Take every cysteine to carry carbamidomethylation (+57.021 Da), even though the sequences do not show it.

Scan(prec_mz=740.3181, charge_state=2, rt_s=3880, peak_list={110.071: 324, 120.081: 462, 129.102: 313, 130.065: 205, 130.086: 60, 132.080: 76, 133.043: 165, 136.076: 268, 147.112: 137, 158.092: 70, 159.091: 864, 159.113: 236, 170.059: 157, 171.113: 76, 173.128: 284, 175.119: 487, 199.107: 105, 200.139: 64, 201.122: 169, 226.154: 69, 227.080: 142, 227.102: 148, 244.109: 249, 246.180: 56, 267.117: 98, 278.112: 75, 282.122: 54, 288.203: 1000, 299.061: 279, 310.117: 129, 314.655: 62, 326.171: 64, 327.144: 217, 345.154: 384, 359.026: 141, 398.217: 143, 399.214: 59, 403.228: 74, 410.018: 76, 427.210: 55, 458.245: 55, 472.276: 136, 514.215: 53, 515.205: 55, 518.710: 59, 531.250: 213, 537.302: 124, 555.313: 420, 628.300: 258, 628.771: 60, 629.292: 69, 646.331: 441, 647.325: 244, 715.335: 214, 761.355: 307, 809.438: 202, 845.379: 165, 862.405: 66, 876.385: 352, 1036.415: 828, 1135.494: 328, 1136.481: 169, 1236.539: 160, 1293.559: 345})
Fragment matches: 175.119 [y1 +R], 288.203 [y2 +L], 403.228 [y3 +D], 646.331 [y5 +GW], 761.355 [y6 +D], 876.385 [y7 +D], 1036.415 [y8 +C], 518.710 [y8^2+], 1135.494 [y9 +V], 1236.539 [y10 +T], 1293.559 [y11 +G], 244.109 [b2 +WG], 345.154 [b3 +T], 158.092 [y1-NH3], 327.144 [b3-H2O], 173.128 [internal-TV-CO], 201.122 [internal-TV], 133.043 [imm(C(cam))], 159.091 [imm(W)]
Likeliest peptide: WGTVCDDGWDLR
Estimated confidence: 99%
Mods: only the fixed ones
Elemental formula: C64H90N18O21S
Matched intensity: 51%
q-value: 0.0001
From protein: Soluble scavenger receptor cysteine-rich domain-containing protein SSC5D (SSC5D, A1L4H1)
Observed mass: 1478.622 Da
Residues the ladder does not order: G8-W9

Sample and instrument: Organism(s): Homo sapiens. Sample conditions: material: aortic valve leaflet; extract: 4 M guanidine hydrochloride extract (core matrisome), deglycosylated. Digestion enzyme: trypsin. MS/MS on Q Exactive HF, fragmentation by HCD.